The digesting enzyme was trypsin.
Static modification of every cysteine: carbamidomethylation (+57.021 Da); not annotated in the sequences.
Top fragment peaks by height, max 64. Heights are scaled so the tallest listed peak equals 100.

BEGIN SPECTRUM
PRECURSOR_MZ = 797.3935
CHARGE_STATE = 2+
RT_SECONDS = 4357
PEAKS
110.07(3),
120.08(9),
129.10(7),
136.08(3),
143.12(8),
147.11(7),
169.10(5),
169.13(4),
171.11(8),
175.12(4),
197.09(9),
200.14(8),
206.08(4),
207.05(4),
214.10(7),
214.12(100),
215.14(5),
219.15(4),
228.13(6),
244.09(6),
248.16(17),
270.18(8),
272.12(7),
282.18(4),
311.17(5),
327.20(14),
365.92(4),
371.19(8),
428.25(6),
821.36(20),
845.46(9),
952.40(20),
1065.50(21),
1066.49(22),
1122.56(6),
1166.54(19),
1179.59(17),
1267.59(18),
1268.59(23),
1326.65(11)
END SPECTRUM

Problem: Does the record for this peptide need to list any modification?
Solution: The answer is no.

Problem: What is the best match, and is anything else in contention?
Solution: VNITTLMNESENTK
Assignment confidence: confident

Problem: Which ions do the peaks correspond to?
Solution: y1 = 147.11; y2 = 248.16; y7 = 821.36; y8 = 952.40; y10 = 1166.54; y11 = 1267.59; b2 = 214.12; b3 = 327.20; b4 = 428.25; y1-H2O = 129.10; b2-NH3 = 197.09; int NI-CO = 200.14; int IT = 215.14; int NI = 228.13; int NE = 244.09

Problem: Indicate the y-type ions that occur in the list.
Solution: y1, y2, y7, y8, y10 and y11.

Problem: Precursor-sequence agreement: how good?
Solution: The computed m/z is 797.3931; the error is therefore +0.5 ppm.

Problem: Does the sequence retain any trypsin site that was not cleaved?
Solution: Zero missed sites.

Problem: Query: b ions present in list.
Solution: b2, b3 and b4.